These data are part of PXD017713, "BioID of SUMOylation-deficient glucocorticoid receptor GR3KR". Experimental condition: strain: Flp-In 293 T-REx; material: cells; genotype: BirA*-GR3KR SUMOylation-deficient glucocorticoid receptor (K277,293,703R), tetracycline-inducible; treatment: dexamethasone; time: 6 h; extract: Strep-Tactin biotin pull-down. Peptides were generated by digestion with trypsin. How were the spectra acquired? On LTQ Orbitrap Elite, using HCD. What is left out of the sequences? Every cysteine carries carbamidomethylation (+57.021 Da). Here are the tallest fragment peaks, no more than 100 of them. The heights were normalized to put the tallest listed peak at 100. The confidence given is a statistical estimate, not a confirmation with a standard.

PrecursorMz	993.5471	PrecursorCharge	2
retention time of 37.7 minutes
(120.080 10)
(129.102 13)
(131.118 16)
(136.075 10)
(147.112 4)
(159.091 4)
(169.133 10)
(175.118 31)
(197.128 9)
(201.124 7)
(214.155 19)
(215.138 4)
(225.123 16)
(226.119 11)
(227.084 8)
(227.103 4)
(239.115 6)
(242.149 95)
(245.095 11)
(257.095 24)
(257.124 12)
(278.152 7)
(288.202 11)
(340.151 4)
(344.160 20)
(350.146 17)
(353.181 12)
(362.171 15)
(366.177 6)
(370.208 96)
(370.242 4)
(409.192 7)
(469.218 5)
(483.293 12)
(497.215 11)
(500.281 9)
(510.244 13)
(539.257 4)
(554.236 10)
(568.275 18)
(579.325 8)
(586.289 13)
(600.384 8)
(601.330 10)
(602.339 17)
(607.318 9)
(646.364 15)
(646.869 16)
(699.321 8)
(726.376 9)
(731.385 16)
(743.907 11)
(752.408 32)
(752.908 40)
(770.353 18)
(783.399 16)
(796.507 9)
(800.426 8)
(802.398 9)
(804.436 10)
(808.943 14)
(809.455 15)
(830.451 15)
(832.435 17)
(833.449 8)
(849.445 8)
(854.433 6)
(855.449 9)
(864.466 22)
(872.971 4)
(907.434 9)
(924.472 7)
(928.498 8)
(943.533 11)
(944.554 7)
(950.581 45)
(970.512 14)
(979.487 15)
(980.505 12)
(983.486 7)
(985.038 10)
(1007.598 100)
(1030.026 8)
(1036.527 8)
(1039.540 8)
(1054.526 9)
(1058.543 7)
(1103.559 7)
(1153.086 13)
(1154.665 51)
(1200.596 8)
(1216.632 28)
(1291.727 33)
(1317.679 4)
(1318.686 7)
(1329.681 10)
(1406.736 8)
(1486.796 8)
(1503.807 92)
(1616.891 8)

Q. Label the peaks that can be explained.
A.
m/z 175.118: y1 +R
m/z 288.202: y2 +L
m/z 600.384: y5 +NVV
m/z 796.507: y7 +PV
m/z 950.581: y9 +PG
m/z 1007.598: y10 +G
m/z 1154.665: y11 +F
m/z 1291.727: y12 +H
m/z 646.364: y12++
m/z 1406.736: y13 +D
m/z 1503.807: y14 +P
m/z 752.408: y14++
m/z 1616.891: y15 +L
m/z 808.943: y15++
m/z 872.971: y16++ +Q
m/z 242.149: b2 +IQ
m/z 370.208: b3 +Q
m/z 483.293: b4 +L
m/z 832.435: b7 +PDH
m/z 979.487: b8 +F
m/z 1036.527: b9 +G
m/z 800.426: b15++
m/z 370.242: y3-NH3
m/z 1486.796: y14-NH3
m/z 864.466: y16-NH3++
m/z 928.498: y17-NH3++
m/z 225.123: b2-NH3
m/z 353.181: b3-NH3
m/z 510.244: b9-NH3++
m/z 214.155: a2
m/z 804.436: a7
m/z 985.038: parent-NH3++
m/z 169.133: internal PV-CO
m/z 197.128: internal PV
m/z 257.124: internal QQ
m/z 350.146: internal PDH
m/z 497.215: internal PDHF
m/z 554.236: internal PDHFG
m/z 120.080: immonium F
m/z 646.869: y12++ isotope
m/z 752.908: y14++ isotope

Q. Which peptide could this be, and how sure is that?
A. IQQLPDHFGPGPVNVVLR
Probability correct: 99%

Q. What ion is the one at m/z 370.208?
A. m/z 370.208 is assigned as b3, that is, the first 3 residues (IQQ), charge 1+.